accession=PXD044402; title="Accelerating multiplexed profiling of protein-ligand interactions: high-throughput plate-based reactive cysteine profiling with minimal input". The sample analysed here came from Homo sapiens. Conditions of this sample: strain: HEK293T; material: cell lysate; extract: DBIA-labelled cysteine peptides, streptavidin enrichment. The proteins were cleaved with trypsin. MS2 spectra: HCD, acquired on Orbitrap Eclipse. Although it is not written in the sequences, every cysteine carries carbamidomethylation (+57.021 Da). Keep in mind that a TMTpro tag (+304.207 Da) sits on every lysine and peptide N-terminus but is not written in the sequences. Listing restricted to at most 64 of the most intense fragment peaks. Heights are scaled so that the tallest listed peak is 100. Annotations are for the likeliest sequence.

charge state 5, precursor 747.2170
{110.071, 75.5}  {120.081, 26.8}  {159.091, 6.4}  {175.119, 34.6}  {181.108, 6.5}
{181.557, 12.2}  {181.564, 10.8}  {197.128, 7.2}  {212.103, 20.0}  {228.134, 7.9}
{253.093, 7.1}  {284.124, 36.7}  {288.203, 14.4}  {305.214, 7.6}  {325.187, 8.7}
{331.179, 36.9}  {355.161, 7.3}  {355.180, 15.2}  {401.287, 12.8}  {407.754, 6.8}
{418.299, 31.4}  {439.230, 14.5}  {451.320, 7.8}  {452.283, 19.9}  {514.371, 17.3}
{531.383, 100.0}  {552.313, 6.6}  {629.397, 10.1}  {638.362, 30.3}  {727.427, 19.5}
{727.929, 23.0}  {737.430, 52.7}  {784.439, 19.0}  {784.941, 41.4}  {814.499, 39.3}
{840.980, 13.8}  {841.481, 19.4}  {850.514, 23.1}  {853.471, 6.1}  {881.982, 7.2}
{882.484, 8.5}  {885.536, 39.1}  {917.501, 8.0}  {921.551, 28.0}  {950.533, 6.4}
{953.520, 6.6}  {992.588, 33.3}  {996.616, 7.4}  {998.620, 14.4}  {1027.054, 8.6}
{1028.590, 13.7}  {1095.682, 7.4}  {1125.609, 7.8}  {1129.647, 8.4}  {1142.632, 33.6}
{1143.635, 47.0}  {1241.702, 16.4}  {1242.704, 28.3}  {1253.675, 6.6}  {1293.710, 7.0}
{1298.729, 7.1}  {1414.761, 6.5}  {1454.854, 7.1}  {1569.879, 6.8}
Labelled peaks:
m/z 110.071: Imm-H
m/z 737.430: b3
m/z 1143.635: b26 3+
m/z 784.941: y11 2+
m/z 175.119: y1
m/z 992.588: b6
m/z 638.362: b2
m/z 921.551: b5
m/z 120.081: Imm-F
m/z 850.514: b4
m/z 212.103: internal-PN
m/z 452.283: b1
m/z 841.481: b12 2+ isotope
m/z 784.439: b11 2+
m/z 439.230: internal-PNLN
m/z 840.980: b12 2+
m/z 325.187: internal-PNL
m/z 882.484: y13 2+ isotope
m/z 1129.647: b7
m/z 917.501: y14 2+
m/z 228.134: internal-NL
m/z 305.214: tag ion
m/z 996.616: y5
m/z 1095.682: y6
m/z 881.982: y13 2+
m/z 253.093: internal-HD
m/z 1253.675: y20 2+
m/z 552.313: internal-PNLNL
m/z 159.091: Imm-W
m/z 853.471: y12 2+
Best candidate: FWVLAAHPNLNLFAAGHDGGMIVFKLER - 99%
PTMs: only the fixed ones; Molecular formula: C163[13C]14H269N41[15N]4O41S; Precursor error: +1.8 ppm; Explained intensity: 49%; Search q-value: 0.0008; Protein match: Coatomer subunit alpha (COPA, P53621); Residues: 294-321; Species: Homo sapiens